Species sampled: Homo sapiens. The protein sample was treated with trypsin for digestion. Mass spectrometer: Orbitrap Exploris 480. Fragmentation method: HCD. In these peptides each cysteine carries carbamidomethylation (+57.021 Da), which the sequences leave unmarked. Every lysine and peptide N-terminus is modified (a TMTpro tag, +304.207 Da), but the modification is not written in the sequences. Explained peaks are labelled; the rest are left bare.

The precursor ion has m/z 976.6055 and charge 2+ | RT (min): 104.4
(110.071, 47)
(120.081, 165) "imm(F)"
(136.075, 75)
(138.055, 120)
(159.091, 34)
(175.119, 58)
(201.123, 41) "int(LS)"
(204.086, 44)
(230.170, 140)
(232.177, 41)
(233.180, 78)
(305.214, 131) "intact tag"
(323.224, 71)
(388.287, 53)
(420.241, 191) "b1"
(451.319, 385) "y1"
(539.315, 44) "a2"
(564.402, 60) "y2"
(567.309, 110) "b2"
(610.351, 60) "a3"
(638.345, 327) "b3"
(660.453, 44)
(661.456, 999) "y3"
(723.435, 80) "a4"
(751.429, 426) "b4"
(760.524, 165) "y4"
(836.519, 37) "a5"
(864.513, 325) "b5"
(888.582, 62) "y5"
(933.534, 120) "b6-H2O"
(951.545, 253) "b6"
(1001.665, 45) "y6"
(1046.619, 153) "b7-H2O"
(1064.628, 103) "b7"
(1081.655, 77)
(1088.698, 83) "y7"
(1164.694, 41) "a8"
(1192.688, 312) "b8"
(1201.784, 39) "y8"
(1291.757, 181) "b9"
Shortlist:
1) DFALLSLQVPLK - 0.99
PTMs: only the fixed ones
Formula: C80[13C]14H156N16[15N]4O23
Calculated monoisotopic mass: 1951.2003 Da
Mass error: -2.0 ppm
Share of listed intensity explained: 85%
Backbone bonds with an ion: 11 of 11
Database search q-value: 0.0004
Stretches of unproven order: none